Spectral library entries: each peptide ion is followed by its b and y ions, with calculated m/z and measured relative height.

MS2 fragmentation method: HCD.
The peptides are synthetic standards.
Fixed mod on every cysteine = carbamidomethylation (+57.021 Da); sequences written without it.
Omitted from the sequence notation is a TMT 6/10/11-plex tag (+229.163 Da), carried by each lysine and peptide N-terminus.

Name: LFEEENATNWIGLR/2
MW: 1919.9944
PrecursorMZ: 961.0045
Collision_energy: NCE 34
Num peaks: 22
175.119 40 y1
343.254 100 b1
345.224 25 y3
458.309 17 y4
490.323 45 b2
619.365 36 b3
644.388 13 y5
748.408 30 b4
758.431 14 y6
859.478 18 y7
877.450 31 b5
930.516 17 y8
991.493 24 b6
1044.558 28 y9
1062.531 22 b7
1163.578 13 b8
1173.601 33 y10
1277.621 40 b9
1302.644 33 y11
1431.686 30 y12
1463.700 18 b10
1578.755 63 y13

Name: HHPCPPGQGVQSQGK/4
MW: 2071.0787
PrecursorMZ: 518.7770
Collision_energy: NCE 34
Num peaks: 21
281.182 2 y3++
324.698 2 y4++
367.229 9 b1
376.276 13 y1
380.857 3 b8+++
381.189 19 b4++
388.727 2 y5++
399.864 9 b9+++
429.716 8 b5++
433.297 72 y2
504.288 32 b2
504.584 2 b12+++
506.753 22 b7++
561.356 20 y3
570.782 20 b8++
599.293 100 b9++
648.388 43 y4
648.827 24 b10++
712.856 5 b11++
761.371 26 b4
776.446 10 y5

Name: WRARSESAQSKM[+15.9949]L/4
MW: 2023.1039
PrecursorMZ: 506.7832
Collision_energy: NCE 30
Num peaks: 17
132.102 6 y1
279.137 15 y2
339.193 6 b6+++
368.203 2 b7+++
391.882 4 b8+++
426.247 2 y5++
434.569 47 b9+++
463.579 19 b10+++
508.285 2 b6++
551.801 2 b7++
582.665 100 b11+++
587.320 15 b8++
631.677 21 b12+++
636.395 6 y3
651.349 17 b9++
694.865 4 b10++
723.427 11 y4

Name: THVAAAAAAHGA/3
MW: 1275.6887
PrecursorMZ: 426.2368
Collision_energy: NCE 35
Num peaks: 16
234.642 26 b2++
284.135 35 y3
284.176 27 b3++
319.695 23 b4++
331.218 11 b1
355.172 5 y4
355.213 23 b5++
390.732 31 b6++
426.210 4 y5
426.250 16 b7++
468.277 100 b2
497.247 8 y6
567.345 5 b3
568.284 4 y7
639.321 7 y8
710.358 5 y9